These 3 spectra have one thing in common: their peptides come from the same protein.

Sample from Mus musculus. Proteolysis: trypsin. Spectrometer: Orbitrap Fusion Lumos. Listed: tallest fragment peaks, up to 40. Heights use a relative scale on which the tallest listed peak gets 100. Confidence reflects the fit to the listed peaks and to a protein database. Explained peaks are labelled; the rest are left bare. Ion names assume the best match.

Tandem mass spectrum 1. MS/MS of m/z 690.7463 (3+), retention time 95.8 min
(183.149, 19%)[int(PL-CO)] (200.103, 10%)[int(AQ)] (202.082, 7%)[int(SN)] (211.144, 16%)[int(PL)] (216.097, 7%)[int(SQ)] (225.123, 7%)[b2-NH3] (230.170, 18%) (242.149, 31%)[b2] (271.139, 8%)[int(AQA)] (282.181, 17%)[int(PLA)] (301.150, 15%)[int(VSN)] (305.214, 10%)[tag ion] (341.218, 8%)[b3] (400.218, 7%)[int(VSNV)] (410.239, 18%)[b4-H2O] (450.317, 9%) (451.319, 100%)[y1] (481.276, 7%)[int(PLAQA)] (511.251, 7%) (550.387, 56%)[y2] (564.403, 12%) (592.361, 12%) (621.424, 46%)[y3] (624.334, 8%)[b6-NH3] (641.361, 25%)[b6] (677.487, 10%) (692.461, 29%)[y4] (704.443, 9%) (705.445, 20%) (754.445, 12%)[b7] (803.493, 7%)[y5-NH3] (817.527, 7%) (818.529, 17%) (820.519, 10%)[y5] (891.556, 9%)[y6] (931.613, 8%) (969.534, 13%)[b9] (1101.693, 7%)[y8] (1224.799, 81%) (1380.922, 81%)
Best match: LQVSNVLSQPLAQAAVK[+304.2071]
Certainty: 99%

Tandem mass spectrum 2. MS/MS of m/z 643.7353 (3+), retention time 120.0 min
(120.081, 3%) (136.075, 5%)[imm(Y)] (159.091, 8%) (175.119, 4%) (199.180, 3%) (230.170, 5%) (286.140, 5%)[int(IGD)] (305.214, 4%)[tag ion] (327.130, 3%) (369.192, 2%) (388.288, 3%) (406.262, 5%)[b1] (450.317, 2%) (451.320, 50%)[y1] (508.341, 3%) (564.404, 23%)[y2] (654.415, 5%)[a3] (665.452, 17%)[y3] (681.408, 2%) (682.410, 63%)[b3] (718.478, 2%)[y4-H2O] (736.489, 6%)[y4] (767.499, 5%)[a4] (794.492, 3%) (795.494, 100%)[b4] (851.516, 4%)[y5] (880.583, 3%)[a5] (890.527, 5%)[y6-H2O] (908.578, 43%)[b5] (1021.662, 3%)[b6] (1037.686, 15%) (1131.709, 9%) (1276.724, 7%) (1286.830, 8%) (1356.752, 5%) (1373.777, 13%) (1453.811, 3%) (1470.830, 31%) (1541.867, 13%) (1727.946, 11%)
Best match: [+304.2071]-TLYLIIGDATLK[+304.2071]
Certainty: 99%

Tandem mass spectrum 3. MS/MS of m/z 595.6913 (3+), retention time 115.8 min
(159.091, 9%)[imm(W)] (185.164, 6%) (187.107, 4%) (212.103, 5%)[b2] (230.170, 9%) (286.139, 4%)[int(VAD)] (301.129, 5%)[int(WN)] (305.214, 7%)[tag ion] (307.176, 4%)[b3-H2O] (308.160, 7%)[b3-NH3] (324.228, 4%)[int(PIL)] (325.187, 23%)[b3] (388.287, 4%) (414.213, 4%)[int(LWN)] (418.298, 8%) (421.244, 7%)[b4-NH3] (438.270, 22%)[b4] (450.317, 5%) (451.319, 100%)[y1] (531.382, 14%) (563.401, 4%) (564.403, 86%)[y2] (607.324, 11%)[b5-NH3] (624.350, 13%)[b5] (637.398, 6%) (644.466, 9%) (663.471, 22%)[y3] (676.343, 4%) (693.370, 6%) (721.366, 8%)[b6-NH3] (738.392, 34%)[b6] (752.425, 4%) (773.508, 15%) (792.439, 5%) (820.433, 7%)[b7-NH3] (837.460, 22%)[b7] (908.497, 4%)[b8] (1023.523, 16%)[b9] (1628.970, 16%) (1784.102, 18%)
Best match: NPILWNVADVVIK[+304.2071]
Certainty: 99%

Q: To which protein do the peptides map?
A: Dolichyl-diphosphooligosaccharide--protein glycosyltransferase subunit 2 (Rpn2, Q9DBG6).

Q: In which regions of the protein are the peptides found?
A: LQVSNVLSQPLAQAAVK (290-306), TLYLIIGDATLK (480-491), NPILWNVADVVIK (492-504).

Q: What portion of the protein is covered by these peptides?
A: 42 of 631 residues; coverage 7%.